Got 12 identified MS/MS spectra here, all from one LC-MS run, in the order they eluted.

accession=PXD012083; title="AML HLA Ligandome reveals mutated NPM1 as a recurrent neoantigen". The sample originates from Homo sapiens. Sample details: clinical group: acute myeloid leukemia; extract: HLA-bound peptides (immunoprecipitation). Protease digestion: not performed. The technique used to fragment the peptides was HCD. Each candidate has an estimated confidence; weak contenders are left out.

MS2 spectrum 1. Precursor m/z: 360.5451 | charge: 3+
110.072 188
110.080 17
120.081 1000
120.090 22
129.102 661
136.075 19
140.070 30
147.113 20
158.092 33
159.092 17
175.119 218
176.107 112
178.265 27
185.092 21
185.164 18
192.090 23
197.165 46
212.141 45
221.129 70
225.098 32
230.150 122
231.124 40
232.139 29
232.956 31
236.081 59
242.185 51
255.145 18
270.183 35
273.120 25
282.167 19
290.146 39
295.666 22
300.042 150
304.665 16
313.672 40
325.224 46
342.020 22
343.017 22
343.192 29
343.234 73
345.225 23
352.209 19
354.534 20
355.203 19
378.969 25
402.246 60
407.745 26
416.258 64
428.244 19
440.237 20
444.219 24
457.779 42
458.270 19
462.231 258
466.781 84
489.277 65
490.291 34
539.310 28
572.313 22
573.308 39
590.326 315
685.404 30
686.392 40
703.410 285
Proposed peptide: FTKIKTADR
Confidence: secure, 99%
Peak identities:
175.12,y1
290.15,y2
462.23,y4
590.33,y5
295.67,y5++
703.41,y6
352.21,y6++
416.26,y7++
466.78,y8++
158.09,y1-NH3
273.12,y2-NH3
444.22,y4-H2O
572.31,y5-H2O
685.40,y6-H2O
407.75,y7-NH3++
457.78,y8-H2O++
458.27,y8-NH3++
221.13,a2
212.14,internal TK-H2O
230.15,internal TK
242.19,internal KI
325.22,internal TKI-H2O
343.23,internal TKI
120.08,imm(F)

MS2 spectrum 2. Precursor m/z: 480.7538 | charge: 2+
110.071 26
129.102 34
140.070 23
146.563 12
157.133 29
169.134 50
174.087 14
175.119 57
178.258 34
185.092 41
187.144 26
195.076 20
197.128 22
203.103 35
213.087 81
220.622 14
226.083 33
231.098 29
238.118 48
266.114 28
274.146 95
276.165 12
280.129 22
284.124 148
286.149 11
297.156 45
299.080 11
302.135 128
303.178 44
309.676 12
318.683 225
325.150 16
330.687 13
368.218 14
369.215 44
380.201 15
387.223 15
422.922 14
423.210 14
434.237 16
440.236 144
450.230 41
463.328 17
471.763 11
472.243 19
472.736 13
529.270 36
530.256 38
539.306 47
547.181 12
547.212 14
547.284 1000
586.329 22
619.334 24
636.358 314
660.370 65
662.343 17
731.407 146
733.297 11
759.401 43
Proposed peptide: (-17.03)-QNVPVHQR
Confidence: secure, 99%
Peak identities:
175.12,y1
303.18,y2
440.24,y3
539.31,y4
636.36,y5
318.68,y5++
368.22,y6++
226.08,b2
325.15,b3
286.15,y2-NH3
423.21,y3-NH3
619.33,y5-NH3
297.16,a3
472.24,p-NH3++
110.07,imm(H)

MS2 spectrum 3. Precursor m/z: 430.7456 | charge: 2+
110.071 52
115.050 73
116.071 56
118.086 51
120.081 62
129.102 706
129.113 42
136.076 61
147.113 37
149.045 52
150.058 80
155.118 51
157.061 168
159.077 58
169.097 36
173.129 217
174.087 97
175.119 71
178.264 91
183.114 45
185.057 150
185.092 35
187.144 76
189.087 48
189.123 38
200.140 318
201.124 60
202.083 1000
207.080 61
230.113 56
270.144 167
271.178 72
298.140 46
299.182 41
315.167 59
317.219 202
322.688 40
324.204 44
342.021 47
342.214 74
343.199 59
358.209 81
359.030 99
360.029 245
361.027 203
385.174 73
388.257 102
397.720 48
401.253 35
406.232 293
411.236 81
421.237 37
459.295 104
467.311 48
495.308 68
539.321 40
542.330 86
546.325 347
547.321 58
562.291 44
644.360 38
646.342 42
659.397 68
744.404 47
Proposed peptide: SNISAAKAV
Confidence: secure, 99%
Peak identities:
118.09,y1
189.12,y2
317.22,y3
388.26,y4
459.30,y5
546.33,y6
202.08,b2
315.17,b3
185.06,b2-NH3
298.14,b3-NH3
385.17,b4-NH3
174.09,a2
230.11,internal SAA
271.18,internal AAK
342.21,internal AAKA
343.20,internal ISAA
358.21,internal SAAK

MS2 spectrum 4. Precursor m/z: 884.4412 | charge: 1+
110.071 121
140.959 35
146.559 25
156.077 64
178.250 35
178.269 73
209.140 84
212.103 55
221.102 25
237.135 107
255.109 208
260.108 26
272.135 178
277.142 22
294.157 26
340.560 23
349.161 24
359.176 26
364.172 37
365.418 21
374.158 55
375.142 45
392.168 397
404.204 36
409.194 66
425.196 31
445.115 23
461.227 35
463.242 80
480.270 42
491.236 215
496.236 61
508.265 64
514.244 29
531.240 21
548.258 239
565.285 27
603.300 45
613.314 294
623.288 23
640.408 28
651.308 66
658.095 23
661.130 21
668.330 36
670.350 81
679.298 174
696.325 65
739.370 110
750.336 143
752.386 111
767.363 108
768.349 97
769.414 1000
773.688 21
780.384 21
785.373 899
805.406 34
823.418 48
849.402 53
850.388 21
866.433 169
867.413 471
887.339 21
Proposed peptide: DRHVGMAV
Confidence: secure, 99%
Peak identities:
613.31,y6
769.41,y7
272.14,b2
409.19,b3
508.27,b4
565.29,b5
696.33,b6
767.36,b7
359.18,y4-H2O
752.39,y7-NH3
491.24,b4-NH3
548.26,b5-NH3
679.30,b6-NH3
750.34,b7-NH3
480.27,a4
668.33,a6
739.37,a7
866.43,p-H2O
867.41,p-NH3
209.14,internal HV-CO
237.14,internal HV
260.11,internal GMA
294.16,internal HVG
425.20,internal HVGM
110.07,imm(H)

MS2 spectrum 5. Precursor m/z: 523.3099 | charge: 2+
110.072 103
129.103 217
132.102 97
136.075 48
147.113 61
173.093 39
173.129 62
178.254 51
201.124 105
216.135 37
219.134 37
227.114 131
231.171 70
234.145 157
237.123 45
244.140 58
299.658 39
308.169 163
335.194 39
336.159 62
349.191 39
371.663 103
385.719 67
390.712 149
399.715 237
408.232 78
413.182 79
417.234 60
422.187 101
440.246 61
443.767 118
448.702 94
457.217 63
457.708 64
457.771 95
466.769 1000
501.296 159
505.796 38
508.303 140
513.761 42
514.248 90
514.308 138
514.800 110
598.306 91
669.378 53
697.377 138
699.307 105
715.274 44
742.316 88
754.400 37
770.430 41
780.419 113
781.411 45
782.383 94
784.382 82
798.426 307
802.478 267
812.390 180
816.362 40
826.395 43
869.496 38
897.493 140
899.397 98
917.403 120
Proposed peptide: SRSQRVTVL
Confidence: probable, 95%
Peak identities:
132.10,y1
231.17,y2
802.48,y7
244.14,b2
308.17,b5++
408.23,b7++
227.11,b2-NH3
598.31,b5-NH3
299.66,b5-NH3++
697.38,b6-NH3
349.19,b6-NH3++
798.43,b7-NH3
399.72,b7-NH3++
897.49,b8-NH3
514.31,p-H2O++
514.80,p-NH3++

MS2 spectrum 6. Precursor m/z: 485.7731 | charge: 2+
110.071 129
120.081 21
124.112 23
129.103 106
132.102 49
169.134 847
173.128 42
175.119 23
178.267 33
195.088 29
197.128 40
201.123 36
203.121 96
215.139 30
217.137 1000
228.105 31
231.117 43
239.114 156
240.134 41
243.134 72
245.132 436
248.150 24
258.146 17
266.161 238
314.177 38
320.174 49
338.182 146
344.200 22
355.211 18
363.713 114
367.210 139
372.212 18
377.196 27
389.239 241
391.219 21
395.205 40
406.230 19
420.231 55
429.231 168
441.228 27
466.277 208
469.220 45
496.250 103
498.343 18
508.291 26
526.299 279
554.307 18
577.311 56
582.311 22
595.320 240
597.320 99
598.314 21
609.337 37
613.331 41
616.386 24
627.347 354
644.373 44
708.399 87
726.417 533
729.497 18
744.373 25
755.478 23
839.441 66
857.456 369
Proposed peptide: LMVTHKEL
Confidence: secure, 99%
Peak identities:
132.10,y1
389.24,y3
526.30,y4
627.35,y5
314.18,y5++
726.42,y6
363.71,y6++
857.46,y7
429.23,y7++
245.13,b2
344.20,b3
582.31,b5
839.44,b7
420.23,b7++
243.13,y2-H2O
372.21,y3-NH3
508.29,y4-H2O
609.34,y5-H2O
708.40,y6-H2O
217.14,a2
173.13,internal VT-CO
201.12,internal VT
203.12,internal MV-CO
231.12,internal MV
239.11,internal TH
240.13,internal KE-H2O
258.15,internal KE
266.16,internal HK
320.17,internal VTH-H2O
338.18,internal VTH
367.21,internal THK
377.20,internal HKE-H2O
395.21,internal HKE
466.28,internal VTHK
469.22,internal MVTH
496.25,internal THKE
110.07,imm(H)

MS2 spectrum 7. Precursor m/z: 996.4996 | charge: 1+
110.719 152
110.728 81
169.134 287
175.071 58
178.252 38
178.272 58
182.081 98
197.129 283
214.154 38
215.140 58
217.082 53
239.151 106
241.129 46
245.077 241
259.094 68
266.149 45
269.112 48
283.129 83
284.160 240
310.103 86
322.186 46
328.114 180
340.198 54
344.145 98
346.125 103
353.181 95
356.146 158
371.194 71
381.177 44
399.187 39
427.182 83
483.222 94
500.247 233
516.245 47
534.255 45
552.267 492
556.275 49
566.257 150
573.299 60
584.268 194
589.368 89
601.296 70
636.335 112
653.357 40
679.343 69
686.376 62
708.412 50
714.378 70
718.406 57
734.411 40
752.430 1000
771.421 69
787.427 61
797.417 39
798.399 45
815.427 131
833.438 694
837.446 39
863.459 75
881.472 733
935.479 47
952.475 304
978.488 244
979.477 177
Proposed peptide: DEVRTLTY
Confidence: secure, 99%
Peak identities:
182.08,y1
283.13,y2
653.36,y5
752.43,y6
881.47,y7
245.08,b2
344.15,b3
500.25,b4
601.30,b5
714.38,b6
815.43,b7
636.34,y5-NH3
863.46,y7-H2O
483.22,b4-NH3
584.27,b5-NH3
797.42,b7-H2O
798.40,b7-NH3
217.08,a2
573.30,a5
787.43,a7
978.49,p-H2O
979.48,p-NH3
197.13,internal TL-H2O
215.14,internal TL

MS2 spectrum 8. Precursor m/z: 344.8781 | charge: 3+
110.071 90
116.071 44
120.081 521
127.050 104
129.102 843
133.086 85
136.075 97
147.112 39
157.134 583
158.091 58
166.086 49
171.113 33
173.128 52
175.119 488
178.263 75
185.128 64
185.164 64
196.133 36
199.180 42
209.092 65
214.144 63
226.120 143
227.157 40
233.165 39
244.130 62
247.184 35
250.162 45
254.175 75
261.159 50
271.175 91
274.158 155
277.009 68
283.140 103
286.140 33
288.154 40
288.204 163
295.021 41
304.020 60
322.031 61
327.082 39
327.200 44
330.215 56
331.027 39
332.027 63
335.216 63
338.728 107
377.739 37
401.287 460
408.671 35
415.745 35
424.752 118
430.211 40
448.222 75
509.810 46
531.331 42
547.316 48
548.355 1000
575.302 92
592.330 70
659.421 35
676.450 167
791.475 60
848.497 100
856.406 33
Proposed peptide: ALGDKFLLR
Confidence: secure, 99%
Peak identities:
175.12,y1
288.20,y2
401.29,y3
548.36,y4
676.45,y5
338.73,y5++
791.48,y6
848.50,y7
424.75,y7++
185.13,b2
158.09,y1-NH3
271.18,y2-NH3
531.33,y4-NH3
659.42,y5-NH3
330.22,y5-NH3++
415.75,y7-H2O++
157.13,a2
171.11,internal LG
233.17,internal FL-CO
244.13,internal DK
261.16,internal FL
286.14,internal LGD
448.22,internal GDKF
120.08,imm(F)

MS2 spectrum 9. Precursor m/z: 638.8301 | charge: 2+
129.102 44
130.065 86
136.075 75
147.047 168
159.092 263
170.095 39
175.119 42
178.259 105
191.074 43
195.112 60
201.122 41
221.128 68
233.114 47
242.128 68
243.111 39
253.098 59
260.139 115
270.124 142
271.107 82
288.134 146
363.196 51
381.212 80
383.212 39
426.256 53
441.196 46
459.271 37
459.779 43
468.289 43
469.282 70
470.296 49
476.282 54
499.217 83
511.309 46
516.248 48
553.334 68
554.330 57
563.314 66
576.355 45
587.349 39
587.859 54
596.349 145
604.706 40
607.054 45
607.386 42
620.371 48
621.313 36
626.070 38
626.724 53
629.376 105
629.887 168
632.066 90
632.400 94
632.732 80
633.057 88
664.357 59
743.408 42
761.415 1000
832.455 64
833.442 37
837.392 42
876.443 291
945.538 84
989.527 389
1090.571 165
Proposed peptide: WTLDPTSLSTR
Confidence: secure, 99%
Peak identities:
175.12,y1
363.20,y3
476.28,y4
563.31,y5
664.36,y6
761.42,y7
381.21,y7++
876.44,y8
989.53,y9
1090.57,y10
288.13,b2
516.25,b4
743.41,y7-H2O
270.12,b2-H2O
383.21,b3-H2O
260.14,a2
201.12,internal SL
159.09,imm(W)

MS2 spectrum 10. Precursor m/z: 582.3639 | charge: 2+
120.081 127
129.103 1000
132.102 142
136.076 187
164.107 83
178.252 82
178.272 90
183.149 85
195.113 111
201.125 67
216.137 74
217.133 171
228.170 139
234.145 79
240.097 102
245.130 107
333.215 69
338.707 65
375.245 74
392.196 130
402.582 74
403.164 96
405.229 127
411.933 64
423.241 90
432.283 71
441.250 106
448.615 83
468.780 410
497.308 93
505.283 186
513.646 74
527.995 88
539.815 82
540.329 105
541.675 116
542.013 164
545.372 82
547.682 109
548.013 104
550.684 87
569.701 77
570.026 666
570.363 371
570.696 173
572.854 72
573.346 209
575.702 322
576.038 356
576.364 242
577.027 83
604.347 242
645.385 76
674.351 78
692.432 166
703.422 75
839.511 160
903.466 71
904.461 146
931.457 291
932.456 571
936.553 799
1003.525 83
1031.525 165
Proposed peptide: KVPFFIVVSK
Confidence: secure, 99%
Peak identities:
234.15,y2
333.22,y3
432.28,y4
545.37,y5
692.43,y6
839.51,y7
936.55,y8
468.78,y8++
228.17,b2
129.10,y1-H2O
216.14,y2-H2O
120.08,imm(F)

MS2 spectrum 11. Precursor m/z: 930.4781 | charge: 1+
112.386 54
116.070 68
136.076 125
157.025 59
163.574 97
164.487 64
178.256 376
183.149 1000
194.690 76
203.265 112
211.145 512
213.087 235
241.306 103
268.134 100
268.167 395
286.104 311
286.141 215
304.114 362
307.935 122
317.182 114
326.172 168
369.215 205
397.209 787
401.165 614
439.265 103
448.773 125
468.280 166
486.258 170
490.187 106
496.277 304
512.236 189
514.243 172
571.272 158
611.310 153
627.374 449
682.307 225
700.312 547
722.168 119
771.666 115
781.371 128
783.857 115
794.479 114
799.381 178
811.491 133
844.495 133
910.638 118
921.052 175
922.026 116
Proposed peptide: TSDPIGEVL
Confidence: secure, 99%
Peak identities:
627.37,y6
304.11,b3
401.17,b4
514.24,b5
571.27,b6
700.31,b7
799.38,b8
682.31,b7-H2O
781.37,b8-H2O
486.26,a5
268.17,internal PIG
286.14,internal GEV
326.17,internal DPI
397.21,internal PIGE
496.28,internal PIGEV

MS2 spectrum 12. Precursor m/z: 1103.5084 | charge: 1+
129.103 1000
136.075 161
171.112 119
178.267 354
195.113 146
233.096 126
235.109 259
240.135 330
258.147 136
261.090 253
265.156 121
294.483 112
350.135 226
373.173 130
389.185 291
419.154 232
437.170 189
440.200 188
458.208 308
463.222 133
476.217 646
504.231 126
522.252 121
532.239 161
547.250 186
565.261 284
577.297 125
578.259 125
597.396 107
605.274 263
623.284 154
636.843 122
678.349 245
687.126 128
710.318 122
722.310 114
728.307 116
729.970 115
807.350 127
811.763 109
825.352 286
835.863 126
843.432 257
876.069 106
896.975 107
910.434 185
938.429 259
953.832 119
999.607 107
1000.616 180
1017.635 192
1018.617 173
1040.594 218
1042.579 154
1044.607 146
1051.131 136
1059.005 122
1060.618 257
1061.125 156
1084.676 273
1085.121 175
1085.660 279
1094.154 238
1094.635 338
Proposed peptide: MEKSFSDLF
Confidence: secure, 99%
Peak identities:
843.43,y7
261.09,b2
389.19,b3
476.22,b4
623.28,b5
710.32,b6
825.35,b7
938.43,b8
463.22,y4-H2O
458.21,b4-H2O
605.27,b5-H2O
233.10,a2
910.43,a8
350.14,internal FSD